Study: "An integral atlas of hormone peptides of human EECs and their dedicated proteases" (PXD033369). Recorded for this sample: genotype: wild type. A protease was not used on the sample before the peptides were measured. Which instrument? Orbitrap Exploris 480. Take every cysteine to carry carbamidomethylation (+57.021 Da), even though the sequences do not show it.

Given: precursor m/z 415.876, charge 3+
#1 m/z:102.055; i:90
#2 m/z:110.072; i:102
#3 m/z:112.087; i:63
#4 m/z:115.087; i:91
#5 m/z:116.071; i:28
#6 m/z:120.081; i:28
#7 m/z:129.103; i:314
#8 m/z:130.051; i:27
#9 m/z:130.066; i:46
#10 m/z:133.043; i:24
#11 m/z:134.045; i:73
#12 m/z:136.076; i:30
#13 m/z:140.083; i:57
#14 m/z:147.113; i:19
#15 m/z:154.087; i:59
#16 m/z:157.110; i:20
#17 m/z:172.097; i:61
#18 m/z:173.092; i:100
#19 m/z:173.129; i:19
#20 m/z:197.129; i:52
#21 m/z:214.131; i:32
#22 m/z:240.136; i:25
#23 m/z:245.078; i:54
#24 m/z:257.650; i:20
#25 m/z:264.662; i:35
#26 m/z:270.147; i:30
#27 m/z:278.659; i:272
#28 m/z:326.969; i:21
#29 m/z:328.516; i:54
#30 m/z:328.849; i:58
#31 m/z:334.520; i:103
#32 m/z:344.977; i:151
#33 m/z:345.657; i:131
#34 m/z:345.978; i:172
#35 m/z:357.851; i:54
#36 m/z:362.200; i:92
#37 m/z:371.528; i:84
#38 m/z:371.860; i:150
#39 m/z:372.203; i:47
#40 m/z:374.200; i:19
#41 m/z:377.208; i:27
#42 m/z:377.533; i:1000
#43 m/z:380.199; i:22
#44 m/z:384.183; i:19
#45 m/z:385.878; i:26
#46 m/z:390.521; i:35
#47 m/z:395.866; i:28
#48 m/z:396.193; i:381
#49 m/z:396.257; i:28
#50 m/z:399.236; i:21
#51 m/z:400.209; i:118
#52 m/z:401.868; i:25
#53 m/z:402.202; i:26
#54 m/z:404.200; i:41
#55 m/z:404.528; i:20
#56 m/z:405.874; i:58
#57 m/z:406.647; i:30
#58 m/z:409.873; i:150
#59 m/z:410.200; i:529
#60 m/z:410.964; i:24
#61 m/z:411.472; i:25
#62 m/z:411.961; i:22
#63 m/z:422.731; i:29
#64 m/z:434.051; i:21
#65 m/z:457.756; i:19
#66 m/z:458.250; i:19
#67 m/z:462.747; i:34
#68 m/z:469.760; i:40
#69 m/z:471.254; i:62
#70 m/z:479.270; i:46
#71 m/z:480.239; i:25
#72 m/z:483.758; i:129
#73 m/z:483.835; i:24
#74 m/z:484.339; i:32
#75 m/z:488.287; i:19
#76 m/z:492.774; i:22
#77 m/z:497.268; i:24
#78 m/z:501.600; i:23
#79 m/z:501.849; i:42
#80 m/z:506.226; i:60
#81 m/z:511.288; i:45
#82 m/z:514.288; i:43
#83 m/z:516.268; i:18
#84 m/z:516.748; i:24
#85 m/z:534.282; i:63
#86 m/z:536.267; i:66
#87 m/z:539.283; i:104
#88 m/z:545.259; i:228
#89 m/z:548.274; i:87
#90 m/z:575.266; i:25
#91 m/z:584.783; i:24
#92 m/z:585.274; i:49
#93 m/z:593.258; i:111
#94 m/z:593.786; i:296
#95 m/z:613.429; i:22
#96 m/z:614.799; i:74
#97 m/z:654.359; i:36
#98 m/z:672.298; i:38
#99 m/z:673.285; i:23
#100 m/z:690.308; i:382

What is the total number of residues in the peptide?
The peptide has 10 residues.

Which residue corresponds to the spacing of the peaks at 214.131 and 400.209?
The separation is 186.078, consistent with tryptophan (W) at residue mass 186.079.

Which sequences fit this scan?
RGWRPSSRED
Conf.: high
Alternatives: none

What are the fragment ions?
102.06 = imm E, 112.09 = imm R-NH3, 134.05 = y1, 214.13 = b2, 245.08 = y2-H2O, 270.15 = b4-NH3++, 278.66 = b4++, 345.66 = y6++, 400.21 = b3, 409.87 = p-H2O+++, 410.20 = p-NH3+++, 483.76 = b8-NH3++, 506.23 = y4, 516.75 = y8++, 539.28 = b4-NH3, 545.26 = y9++, 548.27 = b9-NH3++, 593.26 = y5, 672.30 = y6-H2O, 673.29 = y6-NH3, 690.31 = y6

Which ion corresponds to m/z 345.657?
The peak at m/z 345.657 is assigned to y6++, which represents the last 6 residues (PSSRED), charge 2+.